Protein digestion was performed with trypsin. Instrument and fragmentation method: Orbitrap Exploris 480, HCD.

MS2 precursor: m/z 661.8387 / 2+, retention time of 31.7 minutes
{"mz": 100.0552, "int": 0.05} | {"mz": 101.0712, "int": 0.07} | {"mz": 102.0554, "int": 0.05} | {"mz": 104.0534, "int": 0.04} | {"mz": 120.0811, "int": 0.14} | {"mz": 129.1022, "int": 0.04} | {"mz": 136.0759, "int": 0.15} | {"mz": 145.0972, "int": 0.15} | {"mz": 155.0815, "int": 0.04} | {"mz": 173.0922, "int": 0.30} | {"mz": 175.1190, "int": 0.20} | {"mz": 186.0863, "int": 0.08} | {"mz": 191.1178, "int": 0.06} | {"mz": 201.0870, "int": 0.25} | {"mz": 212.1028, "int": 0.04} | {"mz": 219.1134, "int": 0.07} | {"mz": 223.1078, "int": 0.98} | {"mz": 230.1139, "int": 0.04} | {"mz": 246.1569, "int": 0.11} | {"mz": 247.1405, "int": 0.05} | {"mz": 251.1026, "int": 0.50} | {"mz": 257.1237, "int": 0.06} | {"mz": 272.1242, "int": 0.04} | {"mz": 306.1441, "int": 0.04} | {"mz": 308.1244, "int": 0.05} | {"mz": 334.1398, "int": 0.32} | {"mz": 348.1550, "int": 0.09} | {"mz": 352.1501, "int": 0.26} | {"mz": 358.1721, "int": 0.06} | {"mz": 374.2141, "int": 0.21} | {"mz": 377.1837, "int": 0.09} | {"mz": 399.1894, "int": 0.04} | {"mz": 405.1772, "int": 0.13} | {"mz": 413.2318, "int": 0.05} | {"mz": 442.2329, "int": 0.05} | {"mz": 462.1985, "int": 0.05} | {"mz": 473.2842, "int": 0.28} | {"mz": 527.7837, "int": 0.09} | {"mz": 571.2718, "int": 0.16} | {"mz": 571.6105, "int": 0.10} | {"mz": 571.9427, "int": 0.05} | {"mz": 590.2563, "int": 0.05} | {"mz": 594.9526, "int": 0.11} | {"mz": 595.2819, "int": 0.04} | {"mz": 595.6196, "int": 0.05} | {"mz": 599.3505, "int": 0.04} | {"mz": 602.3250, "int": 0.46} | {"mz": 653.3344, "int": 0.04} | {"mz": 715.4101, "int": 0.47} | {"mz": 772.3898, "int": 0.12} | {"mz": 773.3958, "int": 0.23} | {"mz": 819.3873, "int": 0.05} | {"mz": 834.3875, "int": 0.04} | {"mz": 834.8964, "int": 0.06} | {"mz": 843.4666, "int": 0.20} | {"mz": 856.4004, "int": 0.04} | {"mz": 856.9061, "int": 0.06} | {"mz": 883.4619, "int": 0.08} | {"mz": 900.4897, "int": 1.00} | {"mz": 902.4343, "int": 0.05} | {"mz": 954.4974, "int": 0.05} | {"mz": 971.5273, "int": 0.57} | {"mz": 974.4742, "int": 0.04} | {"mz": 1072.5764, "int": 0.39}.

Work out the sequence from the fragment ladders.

The precursor sits at m/z 661.8387 with charge 2+, so the neutral mass is 1321.663 Da.

y ladder, starting at 19.018 for water plus a proton, read from the C-terminus:
y1 175.1190: +156.1012 = R
y2 246.1569: +71.0379 = A
y3 374.2141: +128.0572 = Q
y4 473.2842: +99.0701 = V
y5 602.3250: +129.0408 = E
y6 715.4101: +113.0851 = L/I
y7 843.4666: +128.0565 = Q
y8 900.4897: +57.0231 = G
y9 971.5273: +71.0376 = A
y10 1072.5764: +101.0491 = T
Final y -> MH+: 250.09 = a gap that may be C + F, or S + Y (this step gives no order)

The b ions, taken from the N-terminus, build up from a proton (1.007):
b2 251.1026: +250.0953 = a gap that may be C + F, or S + Y (this step gives no order)
b3 352.1501: +101.0475 = T

Partial sequence: [250.0953]TAGQLEVQAR. Each L may be isoleucine.

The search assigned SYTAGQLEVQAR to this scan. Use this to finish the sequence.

The gap of 250.0953 is SY, calculated 250.095.
Calculated mass 1321.663 Da; observed 1321.663 Da.

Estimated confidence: high
Labelled peaks: imm Q 101.07; imm E 102.06; imm Y 136.08; int TA-CO 145.10; int TA-H2O 155.08; int TA 173.09; y1+ 175.12; int GQ 186.09; int TAG-H2O 212.10; a2+ 223.11; int TAG 230.11; y2+ 246.16; b2+ 251.10; int AGQ 257.12; b3-H2O+ 334.14; b3+ 352.15; int TAGQ 358.17; y3+ 374.21; b4-H2O+ 405.18; y7-H2O++ 413.23; y8-NH3++ 442.23; b5-H2O+ 462.20; y4+ 473.28; y10-H2O++ 527.78; b6-H2O+ 590.26; y5+ 602.33; y6+ 715.41; y7+ 843.47; y8-NH3+ 883.46; y8+ 900.49; y9-NH3+ 954.50; y9+ 971.53; y10+ 1072.58